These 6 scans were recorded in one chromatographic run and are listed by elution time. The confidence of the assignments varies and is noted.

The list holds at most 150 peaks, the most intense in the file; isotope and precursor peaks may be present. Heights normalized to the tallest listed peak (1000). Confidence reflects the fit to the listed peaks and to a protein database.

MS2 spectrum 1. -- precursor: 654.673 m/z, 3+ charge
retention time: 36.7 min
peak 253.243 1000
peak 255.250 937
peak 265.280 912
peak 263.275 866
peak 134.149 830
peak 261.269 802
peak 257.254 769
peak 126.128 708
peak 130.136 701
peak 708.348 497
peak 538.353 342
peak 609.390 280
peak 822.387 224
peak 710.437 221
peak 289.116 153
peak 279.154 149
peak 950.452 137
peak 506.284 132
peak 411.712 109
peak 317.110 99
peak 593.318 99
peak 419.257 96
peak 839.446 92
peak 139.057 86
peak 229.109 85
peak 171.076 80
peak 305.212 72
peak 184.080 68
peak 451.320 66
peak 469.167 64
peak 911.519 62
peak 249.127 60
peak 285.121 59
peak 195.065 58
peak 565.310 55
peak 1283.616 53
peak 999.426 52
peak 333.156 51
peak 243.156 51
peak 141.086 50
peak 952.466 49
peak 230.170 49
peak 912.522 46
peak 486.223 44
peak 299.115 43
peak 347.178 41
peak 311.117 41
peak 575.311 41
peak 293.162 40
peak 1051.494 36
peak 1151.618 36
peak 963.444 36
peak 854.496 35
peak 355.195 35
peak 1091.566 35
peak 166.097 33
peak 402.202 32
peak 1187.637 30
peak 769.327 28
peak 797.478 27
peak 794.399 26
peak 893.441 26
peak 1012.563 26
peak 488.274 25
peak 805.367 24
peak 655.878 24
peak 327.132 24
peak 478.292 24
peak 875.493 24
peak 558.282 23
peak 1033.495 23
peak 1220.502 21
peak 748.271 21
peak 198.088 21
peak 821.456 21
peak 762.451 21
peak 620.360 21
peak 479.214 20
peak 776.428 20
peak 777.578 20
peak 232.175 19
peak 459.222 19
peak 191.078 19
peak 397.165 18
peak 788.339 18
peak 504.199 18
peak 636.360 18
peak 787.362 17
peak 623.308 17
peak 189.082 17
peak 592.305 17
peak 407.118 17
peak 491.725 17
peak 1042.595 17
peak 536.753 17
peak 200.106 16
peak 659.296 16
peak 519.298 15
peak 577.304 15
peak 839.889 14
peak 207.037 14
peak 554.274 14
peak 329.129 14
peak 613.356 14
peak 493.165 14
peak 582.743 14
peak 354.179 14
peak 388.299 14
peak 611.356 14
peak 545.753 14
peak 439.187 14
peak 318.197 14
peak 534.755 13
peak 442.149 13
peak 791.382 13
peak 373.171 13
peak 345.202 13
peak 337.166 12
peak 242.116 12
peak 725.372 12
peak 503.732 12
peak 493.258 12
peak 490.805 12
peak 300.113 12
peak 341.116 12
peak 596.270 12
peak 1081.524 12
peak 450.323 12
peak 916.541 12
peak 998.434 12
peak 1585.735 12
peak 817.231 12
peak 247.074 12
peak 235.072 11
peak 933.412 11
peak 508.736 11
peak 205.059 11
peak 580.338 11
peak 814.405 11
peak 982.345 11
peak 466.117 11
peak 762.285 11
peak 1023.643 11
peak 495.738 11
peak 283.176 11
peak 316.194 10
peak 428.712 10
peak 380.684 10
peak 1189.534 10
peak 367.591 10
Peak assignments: 451.320 y1 +K(tmtpro), 538.353 y2 +S, 609.390 y3 +A, 710.437 y4 +T, 797.478 y5 +S, 854.496 y6 +G, 911.519 y7 +G, 1012.563 y8 +T, 419.257 b1 +(tmtpro)-N, 506.284 b2 +S, 593.318 b3 +S, 708.348 b4 +D, 822.387 b5 +N, 950.452 b6 +Q, 1051.494 b7 +T, 488.274 b2-H2O, 575.311 b3-H2O, 805.367 b5-NH3, 933.412 b6-NH3, 1033.495 b7-H2O, 478.292 a2, 794.399 a5, 317.110 int SDN, 305.212 cleaved tag, 126.128 reporter ion, 130.136 reporter ion, 134.149 reporter ion, 912.522 y7 iso1
Likeliest peptide: (tmtpro)-NSSDNQTGGSTASK(tmtpro) 0.99
Intensity explained: 37%
Neutral mass: 1960.997 Da

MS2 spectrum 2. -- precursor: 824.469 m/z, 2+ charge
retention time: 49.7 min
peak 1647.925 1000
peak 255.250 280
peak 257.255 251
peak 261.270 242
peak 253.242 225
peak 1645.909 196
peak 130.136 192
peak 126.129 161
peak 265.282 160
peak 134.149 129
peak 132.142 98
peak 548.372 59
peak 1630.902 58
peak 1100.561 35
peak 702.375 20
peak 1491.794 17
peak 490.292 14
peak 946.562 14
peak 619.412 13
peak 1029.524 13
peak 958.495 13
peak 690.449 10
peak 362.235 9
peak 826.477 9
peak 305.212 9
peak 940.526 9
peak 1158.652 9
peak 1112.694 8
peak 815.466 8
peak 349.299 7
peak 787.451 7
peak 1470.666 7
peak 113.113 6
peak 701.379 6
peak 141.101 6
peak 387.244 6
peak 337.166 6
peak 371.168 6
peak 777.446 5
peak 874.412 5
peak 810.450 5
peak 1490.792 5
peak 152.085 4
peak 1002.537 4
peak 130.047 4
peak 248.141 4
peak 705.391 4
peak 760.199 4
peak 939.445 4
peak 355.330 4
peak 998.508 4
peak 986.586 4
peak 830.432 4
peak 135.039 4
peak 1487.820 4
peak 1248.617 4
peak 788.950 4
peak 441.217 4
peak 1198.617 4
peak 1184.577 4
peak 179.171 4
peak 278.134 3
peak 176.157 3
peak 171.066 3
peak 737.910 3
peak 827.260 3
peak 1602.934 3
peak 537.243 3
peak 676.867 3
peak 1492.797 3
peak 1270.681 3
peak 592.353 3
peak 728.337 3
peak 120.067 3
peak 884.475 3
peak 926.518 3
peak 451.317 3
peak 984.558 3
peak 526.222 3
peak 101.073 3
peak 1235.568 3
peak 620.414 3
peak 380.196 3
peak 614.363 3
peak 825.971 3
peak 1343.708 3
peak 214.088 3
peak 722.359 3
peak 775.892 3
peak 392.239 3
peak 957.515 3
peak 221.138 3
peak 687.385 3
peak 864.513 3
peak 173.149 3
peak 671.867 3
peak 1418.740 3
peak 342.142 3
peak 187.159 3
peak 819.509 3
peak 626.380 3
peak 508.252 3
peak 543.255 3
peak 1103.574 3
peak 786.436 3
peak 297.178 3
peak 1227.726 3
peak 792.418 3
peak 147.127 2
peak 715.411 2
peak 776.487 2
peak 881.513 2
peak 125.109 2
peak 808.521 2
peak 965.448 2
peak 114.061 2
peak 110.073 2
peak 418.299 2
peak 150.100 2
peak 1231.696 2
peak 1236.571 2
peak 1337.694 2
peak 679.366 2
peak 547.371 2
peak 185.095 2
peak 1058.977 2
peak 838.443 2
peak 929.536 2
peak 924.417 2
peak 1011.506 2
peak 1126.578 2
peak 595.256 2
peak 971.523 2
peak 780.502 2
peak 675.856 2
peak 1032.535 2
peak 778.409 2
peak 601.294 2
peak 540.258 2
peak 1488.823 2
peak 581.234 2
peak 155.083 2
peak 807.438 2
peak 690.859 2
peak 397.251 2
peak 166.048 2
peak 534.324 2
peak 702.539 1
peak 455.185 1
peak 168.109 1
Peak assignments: 451.317 y1 +K(tmtpro), 548.372 y2 +P, 619.412 y3 +A, 690.449 y4 +A, 946.562 y6 +QQ, 1158.652 y8 +PD, 362.235 b1 +(tmtpro)-G, 490.292 b2 +Q, 702.375 b4 +PD, 830.432 b5 +Q, 958.495 b6 +Q, 1029.524 b7 +A, 1100.561 b8 +A, 929.536 y6-NH3, 1011.506 b7-H2O, 815.466 parent-H2O++, 1647.925 parent, 305.212 cleaved tag, 126.129 reporter ion, 130.136 reporter ion, 132.142 reporter ion, 134.149 reporter ion, 620.414 y3 iso1
Likeliest peptide: (tmtpro)-GQPDQQAAPK(tmtpro) 0.90
Intensity explained: 50%
Neutral mass: 1646.923 Da

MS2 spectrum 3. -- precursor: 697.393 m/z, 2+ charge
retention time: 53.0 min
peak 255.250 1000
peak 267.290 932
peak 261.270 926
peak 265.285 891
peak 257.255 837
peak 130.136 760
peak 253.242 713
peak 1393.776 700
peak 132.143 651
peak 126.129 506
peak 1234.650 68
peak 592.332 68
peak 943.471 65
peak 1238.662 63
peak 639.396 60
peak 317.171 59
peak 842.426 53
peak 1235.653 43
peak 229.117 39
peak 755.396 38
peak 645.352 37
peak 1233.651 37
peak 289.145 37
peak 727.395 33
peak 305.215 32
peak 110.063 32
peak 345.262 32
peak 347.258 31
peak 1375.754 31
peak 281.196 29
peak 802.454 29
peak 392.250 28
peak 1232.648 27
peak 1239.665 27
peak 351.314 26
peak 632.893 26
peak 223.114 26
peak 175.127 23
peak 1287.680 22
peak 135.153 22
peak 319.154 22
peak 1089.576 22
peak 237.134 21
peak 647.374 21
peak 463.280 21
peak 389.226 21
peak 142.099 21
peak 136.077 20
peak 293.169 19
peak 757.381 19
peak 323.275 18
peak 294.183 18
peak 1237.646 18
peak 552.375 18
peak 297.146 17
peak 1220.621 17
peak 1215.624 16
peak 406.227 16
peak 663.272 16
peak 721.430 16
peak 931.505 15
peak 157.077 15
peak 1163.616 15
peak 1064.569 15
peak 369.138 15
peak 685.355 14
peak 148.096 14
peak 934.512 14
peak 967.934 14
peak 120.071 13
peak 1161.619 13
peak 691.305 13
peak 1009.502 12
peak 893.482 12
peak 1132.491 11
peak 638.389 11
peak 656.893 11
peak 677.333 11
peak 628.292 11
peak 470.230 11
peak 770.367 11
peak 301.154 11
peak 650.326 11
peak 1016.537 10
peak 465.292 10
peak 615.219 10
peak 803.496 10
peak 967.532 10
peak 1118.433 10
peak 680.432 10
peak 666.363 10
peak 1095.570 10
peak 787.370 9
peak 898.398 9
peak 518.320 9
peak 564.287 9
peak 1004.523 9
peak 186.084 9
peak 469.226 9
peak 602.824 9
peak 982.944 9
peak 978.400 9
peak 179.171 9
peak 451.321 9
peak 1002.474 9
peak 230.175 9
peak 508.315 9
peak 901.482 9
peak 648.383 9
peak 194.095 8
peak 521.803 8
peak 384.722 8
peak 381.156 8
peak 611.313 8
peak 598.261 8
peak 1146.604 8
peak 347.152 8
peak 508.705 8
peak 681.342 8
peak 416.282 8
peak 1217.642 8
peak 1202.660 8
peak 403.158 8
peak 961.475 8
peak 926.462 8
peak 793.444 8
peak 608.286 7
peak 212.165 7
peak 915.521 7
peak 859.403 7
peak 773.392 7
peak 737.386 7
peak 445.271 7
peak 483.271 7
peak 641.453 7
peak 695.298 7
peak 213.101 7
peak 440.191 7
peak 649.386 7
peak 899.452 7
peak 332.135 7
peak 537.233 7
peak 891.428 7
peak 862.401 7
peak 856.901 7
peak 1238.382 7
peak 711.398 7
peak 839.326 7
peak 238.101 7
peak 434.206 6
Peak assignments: 451.321 y1 +K(tmtpro), 552.375 y2 +T, 639.396 y3 +S, 802.454 y4 +Y, 931.505 y5 +E, 392.250 b1 +(tmtpro)-S, 463.280 b2 +A, 592.332 b3 +E, 755.396 b4 +Y, 842.426 b5 +S, 943.471 b6 +T, 445.271 b2-H2O, 737.386 b4-H2O, 727.395 a4, 136.077 imm Y, 305.215 cleaved tag, 126.129 reporter ion, 130.136 reporter ion, 132.143 reporter ion, 135.153 reporter ion
Likeliest peptide: (tmtpro)-SAEYSTK(tmtpro) 0.70
Neutral mass: 1392.771 Da

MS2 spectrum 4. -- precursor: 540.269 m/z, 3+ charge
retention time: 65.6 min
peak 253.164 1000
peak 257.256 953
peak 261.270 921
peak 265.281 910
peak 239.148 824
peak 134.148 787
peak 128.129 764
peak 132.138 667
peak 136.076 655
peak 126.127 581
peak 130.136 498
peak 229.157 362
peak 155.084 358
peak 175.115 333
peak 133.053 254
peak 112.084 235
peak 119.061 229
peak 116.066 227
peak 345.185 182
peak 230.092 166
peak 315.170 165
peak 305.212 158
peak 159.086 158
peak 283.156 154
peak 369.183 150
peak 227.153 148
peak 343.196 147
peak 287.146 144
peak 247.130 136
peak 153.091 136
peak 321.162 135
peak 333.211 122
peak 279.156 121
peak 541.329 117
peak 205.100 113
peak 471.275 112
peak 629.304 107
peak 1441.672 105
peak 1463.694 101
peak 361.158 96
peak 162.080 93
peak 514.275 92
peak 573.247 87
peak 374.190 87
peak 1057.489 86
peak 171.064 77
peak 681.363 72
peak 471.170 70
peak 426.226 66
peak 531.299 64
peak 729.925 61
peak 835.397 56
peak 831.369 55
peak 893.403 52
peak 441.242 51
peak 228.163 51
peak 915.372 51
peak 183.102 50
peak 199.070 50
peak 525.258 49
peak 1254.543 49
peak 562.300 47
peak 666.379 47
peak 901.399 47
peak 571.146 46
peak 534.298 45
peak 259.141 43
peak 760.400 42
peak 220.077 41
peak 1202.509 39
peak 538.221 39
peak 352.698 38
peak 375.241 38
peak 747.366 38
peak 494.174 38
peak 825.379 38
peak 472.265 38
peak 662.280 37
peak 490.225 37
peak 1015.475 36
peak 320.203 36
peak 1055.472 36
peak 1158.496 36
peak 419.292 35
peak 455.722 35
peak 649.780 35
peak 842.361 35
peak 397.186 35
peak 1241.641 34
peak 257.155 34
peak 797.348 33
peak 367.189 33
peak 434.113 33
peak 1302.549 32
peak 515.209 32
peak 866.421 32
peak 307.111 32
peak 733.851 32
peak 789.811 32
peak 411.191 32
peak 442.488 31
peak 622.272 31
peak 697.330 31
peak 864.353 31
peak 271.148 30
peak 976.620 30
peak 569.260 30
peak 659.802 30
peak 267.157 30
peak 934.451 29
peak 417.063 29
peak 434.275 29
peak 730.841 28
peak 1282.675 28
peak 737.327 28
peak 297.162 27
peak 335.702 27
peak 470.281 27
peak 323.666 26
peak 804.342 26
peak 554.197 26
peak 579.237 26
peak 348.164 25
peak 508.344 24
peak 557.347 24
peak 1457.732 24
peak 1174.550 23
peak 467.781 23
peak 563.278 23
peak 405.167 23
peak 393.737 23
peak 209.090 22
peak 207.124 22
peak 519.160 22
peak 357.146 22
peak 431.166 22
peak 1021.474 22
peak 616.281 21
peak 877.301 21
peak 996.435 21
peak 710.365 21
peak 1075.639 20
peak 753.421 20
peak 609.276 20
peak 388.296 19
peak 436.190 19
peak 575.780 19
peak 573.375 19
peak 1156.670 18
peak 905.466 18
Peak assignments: 531.299 y4, 323.666 y5++ +D, 747.366 y6 +T, 374.190 y6++, 455.722 y7++ +Y, 1057.489 y8 +F, 609.276 y9++ +C(cam), 562.300 b2 +(tmtpro)-PC(cam), 514.275 y4-NH3, 629.304 y5-NH3, 893.403 y7-NH3, 534.298 a2, 681.363 a3, 136.076 imm Y, 305.212 cleaved tag, 126.127 reporter ion, 128.129 reporter ion, 130.136 reporter ion, 132.138 reporter ion, 134.148 reporter ion
Likeliest peptide: (tmtpro)-PC(cam)FYTDAERR 0.50
Neutral mass: 1617.785 Da

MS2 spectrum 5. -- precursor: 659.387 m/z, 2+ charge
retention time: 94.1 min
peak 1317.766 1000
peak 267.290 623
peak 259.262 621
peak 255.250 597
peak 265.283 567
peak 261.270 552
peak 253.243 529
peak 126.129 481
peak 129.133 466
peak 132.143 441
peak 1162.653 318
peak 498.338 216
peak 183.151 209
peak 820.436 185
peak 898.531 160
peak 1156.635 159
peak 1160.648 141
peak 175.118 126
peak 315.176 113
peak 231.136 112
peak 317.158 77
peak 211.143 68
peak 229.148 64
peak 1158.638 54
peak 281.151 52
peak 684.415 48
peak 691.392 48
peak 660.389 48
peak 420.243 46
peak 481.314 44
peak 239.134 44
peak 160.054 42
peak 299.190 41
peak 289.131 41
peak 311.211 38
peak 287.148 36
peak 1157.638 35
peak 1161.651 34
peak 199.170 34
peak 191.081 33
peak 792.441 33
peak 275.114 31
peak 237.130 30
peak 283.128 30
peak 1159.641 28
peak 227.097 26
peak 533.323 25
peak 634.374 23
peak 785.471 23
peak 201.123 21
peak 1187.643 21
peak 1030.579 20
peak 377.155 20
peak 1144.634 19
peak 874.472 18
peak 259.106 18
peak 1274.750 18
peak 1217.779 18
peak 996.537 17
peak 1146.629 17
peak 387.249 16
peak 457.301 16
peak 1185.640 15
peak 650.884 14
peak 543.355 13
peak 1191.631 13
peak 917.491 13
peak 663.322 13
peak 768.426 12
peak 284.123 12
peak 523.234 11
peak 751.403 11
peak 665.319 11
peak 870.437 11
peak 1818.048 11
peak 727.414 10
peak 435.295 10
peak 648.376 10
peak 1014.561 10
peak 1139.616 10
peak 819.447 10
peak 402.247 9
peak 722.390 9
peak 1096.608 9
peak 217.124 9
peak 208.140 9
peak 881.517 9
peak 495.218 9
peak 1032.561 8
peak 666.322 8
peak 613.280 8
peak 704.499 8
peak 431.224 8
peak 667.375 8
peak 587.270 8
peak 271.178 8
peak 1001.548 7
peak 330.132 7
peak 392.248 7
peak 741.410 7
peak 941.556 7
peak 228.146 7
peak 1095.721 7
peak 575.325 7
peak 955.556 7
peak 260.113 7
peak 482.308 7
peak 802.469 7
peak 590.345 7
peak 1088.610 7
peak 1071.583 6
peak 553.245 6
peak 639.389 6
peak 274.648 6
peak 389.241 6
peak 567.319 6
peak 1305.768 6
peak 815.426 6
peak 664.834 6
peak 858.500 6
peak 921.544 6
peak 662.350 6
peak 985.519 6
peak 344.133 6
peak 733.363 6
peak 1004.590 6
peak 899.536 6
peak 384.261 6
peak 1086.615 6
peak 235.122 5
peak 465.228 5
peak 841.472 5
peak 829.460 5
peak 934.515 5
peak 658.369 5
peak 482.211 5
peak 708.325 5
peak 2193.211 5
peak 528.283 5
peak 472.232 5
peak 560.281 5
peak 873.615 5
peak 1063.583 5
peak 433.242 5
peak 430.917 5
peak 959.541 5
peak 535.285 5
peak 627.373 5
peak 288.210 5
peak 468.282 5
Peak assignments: 175.118 y1 +R, 498.338 y4 +PLI, 627.373 y5 +E, 684.415 y6 +G, 898.531 y8 +IT, 420.243 b1 +(tmtpro)-D, 533.323 b2 +I, 634.374 b3 +T, 691.392 b4 +G, 820.436 b5 +E, 917.491 b6 +P, 1030.579 b7 +L, 271.178 y2-NH3, 384.261 y3-NH3, 481.314 y4-NH3, 667.375 y6-NH3, 768.426 y7-NH3, 881.517 y8-NH3, 392.248 a1, 792.441 a5, 650.884 parent-NH3++, 1317.766 parent, 126.129 reporter ion, 129.133 reporter ion, 132.143 reporter ion, 899.536 y8 iso1
Likeliest peptide: (tmtpro)-DITGEPLIR 0.90
Intensity explained: 36%
Neutral mass: 1316.759 Da

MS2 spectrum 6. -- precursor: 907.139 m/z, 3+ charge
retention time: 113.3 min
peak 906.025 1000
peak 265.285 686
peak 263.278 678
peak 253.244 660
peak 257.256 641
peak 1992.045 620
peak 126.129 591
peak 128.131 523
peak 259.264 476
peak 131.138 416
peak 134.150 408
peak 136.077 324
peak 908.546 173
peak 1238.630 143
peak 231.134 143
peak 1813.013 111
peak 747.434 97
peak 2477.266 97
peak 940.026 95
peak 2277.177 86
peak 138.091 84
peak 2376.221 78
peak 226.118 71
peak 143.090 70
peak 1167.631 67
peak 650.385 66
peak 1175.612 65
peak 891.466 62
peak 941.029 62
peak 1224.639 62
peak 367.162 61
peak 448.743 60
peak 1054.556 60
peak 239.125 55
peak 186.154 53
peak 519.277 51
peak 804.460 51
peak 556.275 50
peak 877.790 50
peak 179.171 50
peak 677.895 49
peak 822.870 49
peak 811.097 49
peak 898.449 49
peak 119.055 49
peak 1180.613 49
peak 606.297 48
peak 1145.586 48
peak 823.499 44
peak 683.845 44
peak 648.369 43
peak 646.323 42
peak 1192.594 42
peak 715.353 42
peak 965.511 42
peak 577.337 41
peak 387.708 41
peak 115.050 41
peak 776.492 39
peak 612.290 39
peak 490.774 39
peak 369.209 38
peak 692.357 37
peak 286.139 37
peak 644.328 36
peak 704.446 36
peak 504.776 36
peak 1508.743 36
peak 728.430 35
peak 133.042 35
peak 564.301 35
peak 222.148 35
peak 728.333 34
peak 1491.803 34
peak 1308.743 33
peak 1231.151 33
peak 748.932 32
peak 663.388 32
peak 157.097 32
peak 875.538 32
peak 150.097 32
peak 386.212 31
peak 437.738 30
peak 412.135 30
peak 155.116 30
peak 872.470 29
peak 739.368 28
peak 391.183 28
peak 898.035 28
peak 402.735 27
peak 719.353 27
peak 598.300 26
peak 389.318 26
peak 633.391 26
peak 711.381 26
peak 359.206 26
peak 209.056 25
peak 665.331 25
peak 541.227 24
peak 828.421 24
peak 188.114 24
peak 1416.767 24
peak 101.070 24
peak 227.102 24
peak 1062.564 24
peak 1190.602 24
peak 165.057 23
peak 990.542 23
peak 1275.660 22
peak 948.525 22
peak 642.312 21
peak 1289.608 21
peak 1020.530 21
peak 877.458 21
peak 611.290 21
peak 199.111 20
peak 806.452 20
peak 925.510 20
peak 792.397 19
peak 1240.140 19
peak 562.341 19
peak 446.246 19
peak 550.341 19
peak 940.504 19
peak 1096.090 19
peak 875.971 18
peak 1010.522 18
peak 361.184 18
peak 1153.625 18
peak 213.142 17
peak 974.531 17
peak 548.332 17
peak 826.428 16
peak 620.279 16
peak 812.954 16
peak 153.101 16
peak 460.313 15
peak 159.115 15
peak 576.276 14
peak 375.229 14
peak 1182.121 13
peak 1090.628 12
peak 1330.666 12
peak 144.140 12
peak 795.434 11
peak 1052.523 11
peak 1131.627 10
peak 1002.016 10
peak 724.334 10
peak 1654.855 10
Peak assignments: none
Likeliest peptide: unassigned
Neutral mass: 2718.395 Da

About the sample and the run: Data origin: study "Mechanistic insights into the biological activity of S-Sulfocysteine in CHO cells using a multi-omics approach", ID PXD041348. The sample originates from Cricetulus griseus. Experimental condition: run type: fraction series; strain: CHO-K1 GS; material: cells; extract: tryptic peptides, high pH reversed-phase fraction; fraction: fraction 2. The peptides come from proteins digested with trypsin. Note that the instrument was timsTOF Pro.